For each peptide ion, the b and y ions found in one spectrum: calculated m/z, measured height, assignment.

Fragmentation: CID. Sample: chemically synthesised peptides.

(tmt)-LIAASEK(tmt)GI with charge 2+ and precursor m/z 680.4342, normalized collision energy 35
{343.254, 0.54} = b1,{456.338, 0.48} = b2,{527.375, 0.45} = b3,{546.381, 0.38} = y3,{586.376, 0.47} = b7^2,{598.413, 0.29} = b4,{614.887, 0.28} = b8^2,{685.445, 0.08} = b5
{762.456, 0.42} = y5,{814.487, 0.23} = b6,{833.493, 0.50} = y6,{904.530, 1.00} = y7,{1017.614, 0.83} = y8

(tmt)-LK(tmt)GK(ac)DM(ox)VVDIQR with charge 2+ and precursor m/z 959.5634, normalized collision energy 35
{416.262, 0.04} = y3,{876.461, 0.03} = y7,{927.639, 1.00} = b4,{1042.666, 0.08} = b5,{1502.865, 0.02} = b9

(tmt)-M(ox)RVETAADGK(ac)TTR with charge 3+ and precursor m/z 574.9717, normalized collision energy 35
{175.119, 0.02} = y1,{267.157, 0.02} = b2^2,{276.167, 0.02} = y2,{360.188, 0.02} = y6^2,{377.206, 0.06} = b1,{381.212, 0.09} = b4^2,{395.706, 0.01} = y7^2,{431.736, 0.02} = b5^2
{467.255, 0.01} = b6^2,{502.773, 0.05} = b7^2,{533.307, 0.02} = b2,{560.287, 1.00} = b8^2,{588.798, 0.02} = b9^2,{604.341, 0.77} = y5,{673.855, 0.11} = y12^2,{719.368, 0.12} = y6
{724.374, 0.06} = b11^2,{774.898, 0.04} = b12^2,{790.405, 0.11} = y7,{861.442, 0.07} = y8,{862.465, 0.03} = b5,{962.490, 0.11} = y9

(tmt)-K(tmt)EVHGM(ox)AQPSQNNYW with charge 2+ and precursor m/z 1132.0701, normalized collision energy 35
{587.428, 0.12} = b1,{614.350, 0.01} = b7^2,{678.379, 0.10} = b8^2,{716.471, 0.25} = b2,{724.804, 0.02} = y12^2,{770.421, 0.02} = b10^2,{811.337, 0.06} = y6,{815.539, 0.24} = b3
{834.451, 0.08} = b11^2,{838.860, 0.02} = y14^2,{891.472, 0.19} = b12^2,{908.390, 1.00} = y7,{948.494, 0.19} = b13^2,{952.598, 0.52} = b4,{1009.620, 0.14} = b5,{1030.025, 0.78} = b14^2
{1036.448, 0.12} = y8,{1107.485, 0.06} = y9,{1156.655, 0.08} = b6,{1227.692, 0.13} = b7,{1311.542, 0.14} = y11,{1355.751, 0.96} = b8,{1448.601, 0.10} = y12,{1539.835, 0.01} = b10
{1547.670, 0.05} = y13,{1667.894, 0.01} = b11,{1676.712, 0.01} = y14

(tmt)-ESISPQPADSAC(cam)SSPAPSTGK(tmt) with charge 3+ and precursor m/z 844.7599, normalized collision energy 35
{359.718, 0.24} = y5^2,{376.276, 0.14} = y1,{395.237, 0.02} = y6^2,{433.297, 0.13} = y2,{443.763, 0.30} = y7^2,{446.245, 0.03} = b2,{487.279, 0.12} = y8^2,{530.795, 0.04} = y9^2
{534.345, 0.09} = y3,{559.329, 0.44} = b3,{610.811, 0.02} = y10^2,{621.377, 0.12} = y4,{646.361, 0.18} = b4,{689.845, 0.06} = y12^2,{718.430, 0.58} = y5,{743.414, 0.06} = b5
{747.359, 0.06} = y13^2,{782.877, 0.05} = y14^2,{789.467, 0.11} = y6,{831.404, 0.19} = y15^2,{871.472, 0.41} = b6,{886.520, 1.00} = y7,{943.959, 0.05} = y17^2,{968.525, 0.02} = b7
{973.552, 0.12} = y8,{987.475, 0.25} = y18^2,{1039.562, 0.05} = b8,{1044.017, 0.05} = y19^2,{1060.584, 0.10} = y9,{1154.589, 0.09} = b9,{1220.614, 0.06} = y10,{1241.621, 0.03} = b10
{1312.658, 0.11} = b11,{1378.683, 0.01} = y12,{1472.689, 0.04} = b12,{1559.721, 0.04} = b13,{1646.753, 0.11} = b14,{1814.843, 0.04} = b16

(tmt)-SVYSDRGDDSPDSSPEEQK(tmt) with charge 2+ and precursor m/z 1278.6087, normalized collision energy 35
{376.276, 0.02} = y1,{416.271, 0.01} = b2,{504.334, 0.07} = y2,{579.334, 0.01} = b3,{633.377, 0.07} = y3,{666.366, 0.01} = b4,{762.419, 0.01} = y4,{781.393, 0.14} = b5
{859.472, 0.17} = y5,{888.416, 0.08} = y14^2,{937.494, 0.04} = b6,{945.929, 0.02} = y15^2,{946.504, 0.07} = y6,{994.516, 0.01} = b7,{1026.945, 0.02} = b17^2,{1033.536, 0.66} = y7
{1090.974, 0.02} = b18^2,{1109.542, 0.31} = b8,{1120.511, 0.01} = y18^2,{1148.563, 0.07} = y8,{1224.569, 1.00} = b9,{1245.616, 0.08} = y9,{1311.601, 0.04} = b10,{1332.648, 0.73} = y10
{1447.675, 0.22} = y11,{1523.681, 0.49} = b12,{1610.713, 0.02} = b13,{1619.723, 0.04} = y13,{1697.745, 0.05} = b14,{1775.824, 0.07} = y14,{1923.841, 0.03} = b16

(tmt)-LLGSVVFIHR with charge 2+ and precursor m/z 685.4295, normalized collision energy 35
{312.178, 0.09} = y2,{343.254, 0.69} = b1,{425.262, 0.06} = y3,{429.253, 0.03} = y7^2,{456.338, 0.39} = b2,{457.764, 0.08} = y8^2,{513.360, 0.16} = b3,{514.306, 0.06} = y9^2
{572.330, 0.21} = y4,{598.374, 0.10} = b9^2,{600.392, 0.36} = b4,{671.399, 0.31} = y5,{699.460, 0.28} = b5,{770.467, 0.15} = y6,{798.529, 0.52} = b6,{857.499, 0.18} = y7
{914.521, 0.97} = y8,{945.597, 0.59} = b7,{1027.605, 1.00} = y9,{1058.681, 0.60} = b8,{1195.740, 0.31} = b9

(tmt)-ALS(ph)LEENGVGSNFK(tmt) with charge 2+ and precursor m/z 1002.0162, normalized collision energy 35
{301.207, 0.06} = b1,{376.276, 0.28} = y1,{414.291, 0.13} = b2,{469.269, 0.01} = y7^2,{523.344, 0.10} = y2,{581.290, 0.01} = b3,{590.812, 0.01} = y9^2,{637.387, 0.07} = y3
{655.333, 0.02} = y10^2,{694.374, 0.01} = b4,{711.875, 0.01} = y11^2,{724.419, 0.10} = y4,{781.441, 0.36} = y5,{795.374, 0.03} = y12^2,{823.416, 0.16} = b5,{851.916, 0.01} = y13^2
{880.509, 0.15} = y6,{937.530, 1.00} = y7,{1051.573, 0.24} = y8,{1066.502, 0.10} = b7,{1123.523, 0.04} = b8,{1180.616, 0.22} = y9,{1222.592, 0.13} = b9,{1279.613, 0.03} = b10
{1309.659, 0.16} = y10,{1422.743, 0.15} = y11,{1480.688, 0.03} = b12,{1589.741, 0.03} = y12,{1627.757, 0.05} = b13,{1702.825, 0.02} = y13

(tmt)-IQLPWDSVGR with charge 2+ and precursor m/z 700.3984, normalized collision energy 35
{343.254, 0.22} = b1,{418.241, 1.00} = y4,{471.313, 0.40} = b2,{533.268, 0.03} = y5,{584.397, 0.53} = b3,{681.450, 0.02} = b4,{719.347, 0.03} = y6,{816.400, 0.48} = y7
{867.529, 0.07} = b5,{929.484, 0.18} = y8,{982.556, 0.90} = b6,{1057.542, 0.29} = y9,{1069.588, 0.06} = b7,{1168.656, 0.05} = b8,{1225.678, 0.07} = b9

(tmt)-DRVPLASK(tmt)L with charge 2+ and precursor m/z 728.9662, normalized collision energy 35
{345.197, 0.06} = b1,{441.274, 0.01} = b6^2,{489.360, 0.04} = y2,{501.298, 0.14} = b2,{556.871, 1.00} = y8^2,{576.392, 0.08} = y3,{600.367, 0.08} = b3,{647.429, 0.06} = y4
{663.419, 0.30} = b8^2,{697.419, 0.06} = b4,{810.503, 0.02} = b5,{857.566, 0.29} = y6,{881.541, 0.04} = b6,{956.634, 0.16} = y7,{968.573, 0.02} = b7,{1112.735, 0.05} = y8

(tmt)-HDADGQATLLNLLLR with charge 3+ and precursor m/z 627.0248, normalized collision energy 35
{288.203, 0.42} = y2,{334.664, 0.06} = b4^2,{363.174, 0.05} = b5^2,{401.287, 0.25} = y3,{427.204, 0.70} = b6^2,{462.722, 0.77} = b7^2,{478.319, 0.09} = y8^2,{482.256, 0.02} = b2
{513.246, 0.68} = b8^2,{514.371, 0.20} = y4,{553.293, 0.04} = b3,{569.788, 0.70} = b9^2,{577.866, 0.02} = y10^2,{606.377, 0.04} = y11^2,{628.414, 0.02} = y5,{668.320, 0.07} = b4
{683.352, 0.21} = b11^2,{725.342, 0.09} = b5,{739.894, 0.46} = b12^2,{741.498, 1.00} = y6,{796.436, 0.64} = b13^2,{853.400, 0.53} = b6,{854.582, 0.35} = y7,{924.437, 0.09} = b7
{955.630, 0.31} = y8,{1025.485, 0.02} = b8,{1026.667, 0.12} = y9,{1138.569, 0.01} = b9